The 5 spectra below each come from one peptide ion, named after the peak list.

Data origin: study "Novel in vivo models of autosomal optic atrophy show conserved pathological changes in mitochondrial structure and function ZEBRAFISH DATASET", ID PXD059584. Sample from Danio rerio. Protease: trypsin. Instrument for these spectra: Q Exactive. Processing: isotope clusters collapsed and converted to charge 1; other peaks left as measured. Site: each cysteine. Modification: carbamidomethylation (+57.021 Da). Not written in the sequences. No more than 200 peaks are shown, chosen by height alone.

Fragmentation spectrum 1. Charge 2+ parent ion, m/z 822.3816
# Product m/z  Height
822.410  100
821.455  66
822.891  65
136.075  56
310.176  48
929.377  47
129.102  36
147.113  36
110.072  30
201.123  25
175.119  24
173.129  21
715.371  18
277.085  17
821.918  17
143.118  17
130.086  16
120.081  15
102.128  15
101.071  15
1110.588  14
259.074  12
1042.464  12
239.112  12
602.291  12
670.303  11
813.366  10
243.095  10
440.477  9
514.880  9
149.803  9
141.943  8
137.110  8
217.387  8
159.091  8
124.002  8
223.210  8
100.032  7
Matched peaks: 110.072 is imm. H; 129.102 is y1-H2O; 130.086 is y1-NH3; 136.075 is imm. Y; 147.113 is y1; 173.129 is a2; 201.123 is b2; 239.112 is int TH; 310.176 is y2; 602.291 is b5; 670.303 is y6; 715.371 is b6; 813.366 is prec-H2O++; 929.377 is y9; 1042.464 is y10
Peptide matches:
  SLYTHISGDTSGDYK (confidence 90%)
PTMs: none; Calculated monoisotopic mass: 1642.7475 Da; Mass error: +0.7 ppm; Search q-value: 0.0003; Organism: Danio rerio

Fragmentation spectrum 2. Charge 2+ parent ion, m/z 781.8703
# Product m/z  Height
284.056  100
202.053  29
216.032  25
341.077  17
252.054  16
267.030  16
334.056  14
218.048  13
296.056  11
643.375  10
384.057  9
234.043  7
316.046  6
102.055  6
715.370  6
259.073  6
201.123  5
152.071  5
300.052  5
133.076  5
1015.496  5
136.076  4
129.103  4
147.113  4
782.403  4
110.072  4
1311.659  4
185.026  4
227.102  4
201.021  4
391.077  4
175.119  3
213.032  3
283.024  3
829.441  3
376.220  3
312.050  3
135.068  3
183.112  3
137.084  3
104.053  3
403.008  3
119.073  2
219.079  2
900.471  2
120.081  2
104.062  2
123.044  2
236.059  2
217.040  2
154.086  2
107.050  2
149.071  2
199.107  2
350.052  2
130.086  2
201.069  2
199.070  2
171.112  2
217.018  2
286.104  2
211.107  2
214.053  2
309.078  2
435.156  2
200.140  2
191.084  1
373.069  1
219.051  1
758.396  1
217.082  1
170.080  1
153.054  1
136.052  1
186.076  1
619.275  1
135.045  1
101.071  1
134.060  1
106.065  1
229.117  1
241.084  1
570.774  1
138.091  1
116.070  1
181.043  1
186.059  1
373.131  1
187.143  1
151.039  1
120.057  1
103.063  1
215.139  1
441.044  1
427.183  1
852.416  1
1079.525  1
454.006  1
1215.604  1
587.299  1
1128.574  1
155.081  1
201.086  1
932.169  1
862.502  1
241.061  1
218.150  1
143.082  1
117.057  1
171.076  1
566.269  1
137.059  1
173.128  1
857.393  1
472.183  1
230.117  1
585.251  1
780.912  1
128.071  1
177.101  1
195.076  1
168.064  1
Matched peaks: 102.055 is imm. E; 104.053 is imm. M; 129.103 is y1-H2O; 130.086 is y1-NH3; 147.113 is y1; 191.084 is a2; 200.140 is y2-H2O; 201.069 is b2-H2O; 201.123 is y2-NH3; 218.150 is y2; 219.079 is b2; 376.220 is y4; 435.156 is b4; 643.375 is y7; 758.396 is y8; 829.441 is y9; 900.471 is y10; 1015.496 is y11; 1128.574 is y12; 1215.604 is y13
Peptide matches:
  MSESLDAADPAVTGAK (confidence 90%)
PTMs: none; Calculated monoisotopic mass: 1561.7294 Da; Mass error: -2.1 ppm; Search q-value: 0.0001; Organism: Danio rerio

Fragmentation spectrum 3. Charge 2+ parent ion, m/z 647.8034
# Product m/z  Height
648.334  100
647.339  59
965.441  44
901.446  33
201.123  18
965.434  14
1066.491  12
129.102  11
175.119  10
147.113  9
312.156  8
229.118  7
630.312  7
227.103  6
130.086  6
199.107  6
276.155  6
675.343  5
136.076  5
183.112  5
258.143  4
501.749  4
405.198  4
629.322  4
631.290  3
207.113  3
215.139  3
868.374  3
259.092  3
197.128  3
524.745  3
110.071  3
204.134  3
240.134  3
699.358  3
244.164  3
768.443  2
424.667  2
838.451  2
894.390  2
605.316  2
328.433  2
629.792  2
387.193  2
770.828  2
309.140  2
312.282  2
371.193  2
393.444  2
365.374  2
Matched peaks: 129.102 is y1-H2O; 130.086 is y1-NH3; 147.113 is y1; 201.123 is a2; 229.118 is b2; 312.156 is b3-H2O; 524.745 is y9-H2O++; 901.446 is y8-CH4SO; 965.441 is y8; 1066.491 is y9
Peptide matches:
  EVTPEAM[Oxidation]QM[Oxidation]VK (confidence 90%)
PTMs: oxidation on M7 and oxidation on M9; Calculated monoisotopic mass: 1293.5945 Da; Mass error: -1.7 ppm; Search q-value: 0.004; Organism: Danio rerio

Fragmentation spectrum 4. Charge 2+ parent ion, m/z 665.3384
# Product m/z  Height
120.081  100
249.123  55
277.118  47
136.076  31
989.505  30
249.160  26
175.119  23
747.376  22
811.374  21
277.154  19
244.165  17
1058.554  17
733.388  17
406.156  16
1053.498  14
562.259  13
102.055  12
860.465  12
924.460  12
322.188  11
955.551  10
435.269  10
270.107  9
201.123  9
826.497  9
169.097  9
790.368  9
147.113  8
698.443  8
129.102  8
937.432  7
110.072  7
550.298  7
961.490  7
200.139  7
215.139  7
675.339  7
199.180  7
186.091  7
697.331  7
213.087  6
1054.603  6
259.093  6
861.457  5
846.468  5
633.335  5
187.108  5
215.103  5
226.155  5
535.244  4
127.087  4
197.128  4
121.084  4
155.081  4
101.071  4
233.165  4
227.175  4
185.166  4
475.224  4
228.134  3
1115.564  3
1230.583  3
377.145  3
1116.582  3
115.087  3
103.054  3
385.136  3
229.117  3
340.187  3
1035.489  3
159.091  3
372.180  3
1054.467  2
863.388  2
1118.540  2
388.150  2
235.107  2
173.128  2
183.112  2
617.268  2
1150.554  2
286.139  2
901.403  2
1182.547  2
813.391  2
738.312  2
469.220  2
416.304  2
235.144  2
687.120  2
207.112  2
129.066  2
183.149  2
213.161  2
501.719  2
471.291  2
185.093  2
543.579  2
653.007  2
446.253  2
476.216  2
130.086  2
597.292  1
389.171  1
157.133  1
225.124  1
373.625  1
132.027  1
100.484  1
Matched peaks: 120.081 is imm. F; 121.084 is imm. F 13C; 129.102 is y1-H2O; 130.086 is y1-NH3; 147.113 is y1; 187.108 is a2; 215.103 is b2; 226.155 is y2-H2O; 244.165 is y2; 270.107 is int DGP; 377.145 is int DFN; 385.136 is int DGPD; 471.291 is y4; 597.292 is b6; 733.388 is y6; 846.468 is y7; 961.490 is y8; 1058.554 is y9; 1115.564 is y10; 1230.583 is y11
Peptide matches:
  VDGPDIDFNLPK (confidence 99%)
PTMs: none; Calculated monoisotopic mass: 1328.6612 Da; Mass error: +0.8 ppm; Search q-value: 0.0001; Organism: Danio rerio

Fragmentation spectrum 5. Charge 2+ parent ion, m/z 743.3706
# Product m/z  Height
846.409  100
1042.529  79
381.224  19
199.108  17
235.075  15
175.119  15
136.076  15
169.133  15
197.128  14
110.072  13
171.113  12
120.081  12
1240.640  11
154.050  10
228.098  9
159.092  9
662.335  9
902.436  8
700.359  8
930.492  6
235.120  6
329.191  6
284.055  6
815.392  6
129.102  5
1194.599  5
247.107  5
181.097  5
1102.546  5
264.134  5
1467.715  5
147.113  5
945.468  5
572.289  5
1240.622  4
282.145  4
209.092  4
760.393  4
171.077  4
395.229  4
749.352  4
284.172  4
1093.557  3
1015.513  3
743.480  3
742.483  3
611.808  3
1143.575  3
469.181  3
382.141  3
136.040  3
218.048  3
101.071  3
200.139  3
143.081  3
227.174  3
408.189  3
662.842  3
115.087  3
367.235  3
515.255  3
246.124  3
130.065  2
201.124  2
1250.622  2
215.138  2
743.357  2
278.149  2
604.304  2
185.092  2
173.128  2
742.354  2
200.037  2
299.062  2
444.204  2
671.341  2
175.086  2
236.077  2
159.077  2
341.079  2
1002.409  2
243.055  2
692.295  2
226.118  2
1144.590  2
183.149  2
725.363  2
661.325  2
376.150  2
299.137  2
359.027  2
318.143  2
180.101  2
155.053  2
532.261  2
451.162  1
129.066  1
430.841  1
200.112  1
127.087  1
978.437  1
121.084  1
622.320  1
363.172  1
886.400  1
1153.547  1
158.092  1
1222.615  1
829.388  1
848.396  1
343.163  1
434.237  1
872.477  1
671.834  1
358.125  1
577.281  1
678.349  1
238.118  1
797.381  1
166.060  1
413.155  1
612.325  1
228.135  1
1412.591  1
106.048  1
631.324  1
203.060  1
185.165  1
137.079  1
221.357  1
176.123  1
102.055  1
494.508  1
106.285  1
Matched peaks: 102.055 is imm. E; 120.081 is imm. F; 121.084 is imm. F 13C; 158.092 is y1-NH3; 169.133 is int PV-CO; 171.113 is int TP-CO; 175.119 is y1; 176.123 is y1 13C; 181.097 is int TP-H2O; 185.092 is int PS; 197.128 is int PV; 199.108 is int TP; 200.112 is int TP 13C; 228.098 is b3-H2O; 329.191 is y3; 343.163 is b4; 395.229 is int PTPV; 444.204 is b5; 515.255 is y5; 572.289 is y11++; 611.808 is y12-H2O++; 622.320 is b7-H2O; 662.335 is y6; 671.341 is y13++; 749.352 is y7; 829.388 is y8-NH3; 846.409 is y8; 945.468 is y9; 1042.529 is y10; 1143.575 is y11; 1222.615 is y12-H2O; 1240.640 is y12
Peptide matches:
  GSTPTPVPSFGEGPR (confidence 99%)
PTMs: none; Calculated monoisotopic mass: 1484.7260 Da; Mass error: +0.5 ppm; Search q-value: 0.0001; Organism: Danio rerio